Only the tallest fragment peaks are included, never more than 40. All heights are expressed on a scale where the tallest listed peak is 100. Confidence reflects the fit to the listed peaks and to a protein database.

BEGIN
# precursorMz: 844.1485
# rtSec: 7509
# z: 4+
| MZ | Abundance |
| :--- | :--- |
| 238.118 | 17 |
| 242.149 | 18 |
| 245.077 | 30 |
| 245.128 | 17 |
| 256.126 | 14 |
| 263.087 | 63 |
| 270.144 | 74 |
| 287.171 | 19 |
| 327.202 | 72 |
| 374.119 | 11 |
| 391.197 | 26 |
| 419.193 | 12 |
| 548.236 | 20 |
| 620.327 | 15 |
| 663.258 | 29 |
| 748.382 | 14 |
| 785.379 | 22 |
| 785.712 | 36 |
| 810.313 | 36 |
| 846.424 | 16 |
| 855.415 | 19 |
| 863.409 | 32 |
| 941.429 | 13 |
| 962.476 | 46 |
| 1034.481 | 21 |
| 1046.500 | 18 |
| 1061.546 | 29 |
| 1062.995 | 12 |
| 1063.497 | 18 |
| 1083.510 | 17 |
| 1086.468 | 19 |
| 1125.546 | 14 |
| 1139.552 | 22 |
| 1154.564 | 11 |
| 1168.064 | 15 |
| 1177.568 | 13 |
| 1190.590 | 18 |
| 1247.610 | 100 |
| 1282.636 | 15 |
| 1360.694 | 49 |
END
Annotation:
y2 +DE 263.087
y7 810.313
b2 +TK[Carbamidomethyl] 287.171
b20^2+ 1177.568
b20^3+ 785.379
b22^2+ +PL 1282.636
b22^3+ 855.415
y2-H2O 245.077
y3-H2O 374.119
b2-NH3 270.144
int PTGY 419.193
int PTGYE 548.236
int PTGYED 663.258
b20^3+ M+1 785.712
Assignment: TK[Carbamidomethyl]PFPWGDGNHTLFHNPHVNPLPTGYEDE [outside chance, 20%] / [Carbamidomethyl]-TKPFPWGDGNHTLFHNPHVNPLPTGYEDE [outside chance, 10%]
These differ only in where the modification sits.

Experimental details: The sample is from Mus musculus. The sample: genotype: wild type. Proteolysis: trypsin. Spectra from Q Exactive Plus, fragmentation method HCD.